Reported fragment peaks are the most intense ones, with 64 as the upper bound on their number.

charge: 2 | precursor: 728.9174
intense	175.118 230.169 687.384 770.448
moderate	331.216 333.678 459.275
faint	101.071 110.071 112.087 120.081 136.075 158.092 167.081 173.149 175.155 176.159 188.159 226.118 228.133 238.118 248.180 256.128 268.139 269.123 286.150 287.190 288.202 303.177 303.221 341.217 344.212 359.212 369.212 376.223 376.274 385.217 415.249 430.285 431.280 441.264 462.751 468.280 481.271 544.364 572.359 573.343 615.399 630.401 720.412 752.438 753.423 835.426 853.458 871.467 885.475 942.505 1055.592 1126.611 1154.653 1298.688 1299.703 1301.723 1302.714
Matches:
#1 [+229.1629]-TQIDPSALVQR 0.99
Modified residues: a TMT 6/10/11-plex tag on the N-terminus; Calculated monoisotopic mass: 1455.8248 Da; Precursor mass error: -3.1 ppm; Intensity explained: 75%; Bond coverage: 9 of 10; Protein's organism: Mus musculus; Precursor neutral mass: 1455.820 Da; Stretches of unproven order: P5-S6
Matched peaks: 770.448 = y7; 687.384 = b4; 230.169 = intact tag; 175.118 = y1; 459.275 = b2; 331.216 = b1; 942.505 = b7; 303.221 = a1; 286.150 = y2-NH3; 369.212 = internal-PSAL; 572.359 = b3; 256.128 = internal-PSA; 544.364 = a3; 752.438 = y7-H2O; 158.092 = y1-NH3; 1055.592 = b8; 468.280 = internal-PSALV; 303.177 = y2; 341.217 = internal-LVQ; 228.133 = internal-VQ; 238.118 = internal-PSA-H2O; 753.423 = y7-NH3; 112.087 = immonium R-NH3; 385.217 = y3-NH3; 431.280 = a2; 871.467 = b6; 885.475 = y8; 853.458 = b6-H2O; 1154.653 = b9; 441.264 = b2-H2O; 101.071 = immonium Q; 1126.611 = y10

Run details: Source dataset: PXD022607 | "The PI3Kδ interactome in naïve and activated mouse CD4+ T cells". The sample is from Mus musculus. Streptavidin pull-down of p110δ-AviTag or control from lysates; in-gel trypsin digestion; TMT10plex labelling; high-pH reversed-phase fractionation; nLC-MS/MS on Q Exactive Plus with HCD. Sample details: material: CD4+ T cell blasts; extract: streptavidin affinity purification; mixed: p110δ-AviTag vs control pull-down, unstimulated vs TCR-stimulated. The proteins underwent trypsin digestion. How were the spectra acquired? On Q Exactive Plus, using HCD.